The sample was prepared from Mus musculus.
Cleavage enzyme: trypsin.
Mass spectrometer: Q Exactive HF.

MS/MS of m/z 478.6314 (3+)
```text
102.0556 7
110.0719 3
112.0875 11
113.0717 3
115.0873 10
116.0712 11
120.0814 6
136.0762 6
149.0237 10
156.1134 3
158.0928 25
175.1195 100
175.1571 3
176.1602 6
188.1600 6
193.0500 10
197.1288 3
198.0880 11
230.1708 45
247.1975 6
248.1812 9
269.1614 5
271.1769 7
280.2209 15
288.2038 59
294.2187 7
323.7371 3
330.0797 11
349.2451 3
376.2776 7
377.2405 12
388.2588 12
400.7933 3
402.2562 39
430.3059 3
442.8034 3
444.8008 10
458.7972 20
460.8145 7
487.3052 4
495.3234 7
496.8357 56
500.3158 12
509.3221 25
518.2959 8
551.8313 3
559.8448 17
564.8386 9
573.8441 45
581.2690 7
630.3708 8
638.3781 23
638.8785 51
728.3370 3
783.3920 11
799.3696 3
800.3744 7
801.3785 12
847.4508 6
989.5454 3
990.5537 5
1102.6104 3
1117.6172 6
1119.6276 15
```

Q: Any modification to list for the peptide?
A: Yes, report a TMT 6/10/11-plex tag on the N-terminus and a TMT 6/10/11-plex tag on K1.

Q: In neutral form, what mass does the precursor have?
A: Neutral mass = 3 × (m/z − 1.00728) = 1432.872 Da.

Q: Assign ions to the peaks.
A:
| m/z | ion |
|---|---|
| 175.12 | y1 +R |
| 288.20 | y2 +L |
| 518.30 | y4 +TE |
| 847.45 | y7 +SEI |
| 294.22 | b1++ +[+229.1629]-K[+229.1629] |
| 402.26 | b3++ +SE |
| 458.80 | b4++ +I |
| 509.32 | b5++ +T |
| 573.84 | b6++ +E |
| 158.09 | y1-NH3 |
| 271.18 | y2-NH3 |
| 500.32 | b5-H2O++ |
| 564.84 | b6-H2O++ |
| 102.06 | Imm-E |
| 112.09 | Imm-R-NH3 |
| 230.17 | cleaved tag |

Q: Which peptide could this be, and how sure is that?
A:
#1 [+229.1629]-K[+229.1629]SEITELR (99%)